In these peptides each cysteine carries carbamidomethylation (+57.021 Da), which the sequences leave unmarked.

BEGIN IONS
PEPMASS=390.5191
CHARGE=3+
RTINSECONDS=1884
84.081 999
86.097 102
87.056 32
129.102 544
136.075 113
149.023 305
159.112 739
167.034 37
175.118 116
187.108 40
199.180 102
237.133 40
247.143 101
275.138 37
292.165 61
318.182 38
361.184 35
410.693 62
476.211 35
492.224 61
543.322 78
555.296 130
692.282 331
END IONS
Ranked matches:
  SVYKTDDADR: 99%
PTMs: none
Precursor error: -0.5 ppm
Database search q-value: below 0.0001
Source protein: Phosphoribosylaminoimidazole-succinocarboxamide synthase (purC, Q88NG9)
Position in protein: 14-23
Observed mass: 1168.535 Da
Order not fixed by the main ion series: S1-V2, T5-D6, A8-D9
Assigned peaks: y1 175.118; y3 361.184; y4 476.211; y6 692.282; y7++ 410.693; y8++ 492.224; b2 187.108; a2 159.112; imm. K-NH3 84.081; imm. Y 136.075

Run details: Sample from Pseudomonas putida KT2440. Experimental condition: strain: PaW85 (KT2440 isogenic); material: whole cells; genotype: truA deletion; medium: M9 glucose + casamino acids; time: mid-log phase. The enzyme used for digestion was trypsin. The mass spectrometer used for acquisition was LTQ Orbitrap XL.